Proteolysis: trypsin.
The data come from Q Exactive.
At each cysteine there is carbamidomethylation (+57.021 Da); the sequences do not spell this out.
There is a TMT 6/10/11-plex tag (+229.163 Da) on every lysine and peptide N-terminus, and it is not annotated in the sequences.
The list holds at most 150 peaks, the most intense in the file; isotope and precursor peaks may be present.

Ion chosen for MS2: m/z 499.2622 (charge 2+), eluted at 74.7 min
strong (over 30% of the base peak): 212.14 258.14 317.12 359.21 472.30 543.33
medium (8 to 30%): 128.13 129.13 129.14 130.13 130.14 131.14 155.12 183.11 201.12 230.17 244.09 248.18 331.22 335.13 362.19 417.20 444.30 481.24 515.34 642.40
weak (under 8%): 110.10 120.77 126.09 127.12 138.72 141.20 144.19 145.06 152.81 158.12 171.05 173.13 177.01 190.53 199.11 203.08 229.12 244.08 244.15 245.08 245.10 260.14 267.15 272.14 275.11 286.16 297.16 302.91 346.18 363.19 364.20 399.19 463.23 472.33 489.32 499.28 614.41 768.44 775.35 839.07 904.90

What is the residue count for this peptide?
The peptide has 7 residues.

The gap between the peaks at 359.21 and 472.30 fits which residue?
The peaks are 113.09 apart, matching leucine or isoleucine (L/I) with residue mass 113.08.

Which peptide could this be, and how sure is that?
ELAVGS[+79.9663]L 0.99

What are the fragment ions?
127.12 reporter ion | 128.13 reporter ion | 129.13 reporter ion | 129.14 reporter ion | 130.13 reporter ion | 130.14 reporter ion | 131.14 reporter ion | 201.12 y2-H3PO4 | 230.17 whole tag | 258.14 y3-H3PO4 | 331.22 a1 | 359.21 b1 | 444.30 a2 | 472.30 b2 | 515.34 a3 | 543.33 b3 | 614.41 a4 | 642.40 b4 | 768.44 b6-H3PO4

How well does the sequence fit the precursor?
Theory gives m/z 499.2621; the error is then +0.3 ppm.

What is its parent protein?
Nuclear pore complex protein Nup98-Nup96 (NUP98, P52948), residues 1811 to 1817.